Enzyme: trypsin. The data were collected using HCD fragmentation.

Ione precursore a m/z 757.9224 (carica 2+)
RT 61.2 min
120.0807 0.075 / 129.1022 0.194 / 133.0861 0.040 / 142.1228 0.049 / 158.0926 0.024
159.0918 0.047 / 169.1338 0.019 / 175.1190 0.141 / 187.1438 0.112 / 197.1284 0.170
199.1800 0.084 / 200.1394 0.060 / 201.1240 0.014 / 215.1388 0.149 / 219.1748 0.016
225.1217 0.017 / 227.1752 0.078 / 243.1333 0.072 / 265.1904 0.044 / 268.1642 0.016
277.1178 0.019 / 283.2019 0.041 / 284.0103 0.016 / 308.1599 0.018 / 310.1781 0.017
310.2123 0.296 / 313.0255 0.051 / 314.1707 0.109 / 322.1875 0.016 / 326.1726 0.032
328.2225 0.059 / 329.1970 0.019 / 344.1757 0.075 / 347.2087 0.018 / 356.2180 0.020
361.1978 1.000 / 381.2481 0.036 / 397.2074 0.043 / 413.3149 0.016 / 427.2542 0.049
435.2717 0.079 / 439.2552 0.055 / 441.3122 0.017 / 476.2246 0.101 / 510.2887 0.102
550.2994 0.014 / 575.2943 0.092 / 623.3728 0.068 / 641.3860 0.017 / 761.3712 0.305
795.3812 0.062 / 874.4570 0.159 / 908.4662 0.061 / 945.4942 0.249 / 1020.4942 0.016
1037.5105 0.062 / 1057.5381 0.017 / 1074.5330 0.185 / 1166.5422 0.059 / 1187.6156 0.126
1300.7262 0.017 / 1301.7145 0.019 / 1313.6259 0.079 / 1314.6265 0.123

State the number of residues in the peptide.
The peptide has 12 residues.

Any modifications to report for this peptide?
None to report.

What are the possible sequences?
1) LTILEALWVDWR (99%)

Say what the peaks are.
361.1978 [y2]; 761.3712 [y5]; 310.2123 [b3-H2O]; 945.4942 [y7]; 1074.5330 [y8]; 197.1284 [b2-H2O]; 874.4570 [y6]; 215.1388 [b2]; 175.1190 [y1]; 1187.6156 [y9]; 187.1438 [a2]; 314.1707 [internal LEA]; 476.2246 [y3]; 575.2943 [y4]; 199.1800 [internal IL-CO]; 227.1752 [internal IL]; 243.1333 [internal LE]; 623.3728 [b6-H2O]; 328.2225 [b3]; 427.2542 [internal ILEA]; 159.0918 [imm(W)]; 158.0926 [y1-NH3]; 356.2180 [internal ILE]; 641.3860 [b6]; 225.1217 [internal LE-H2O]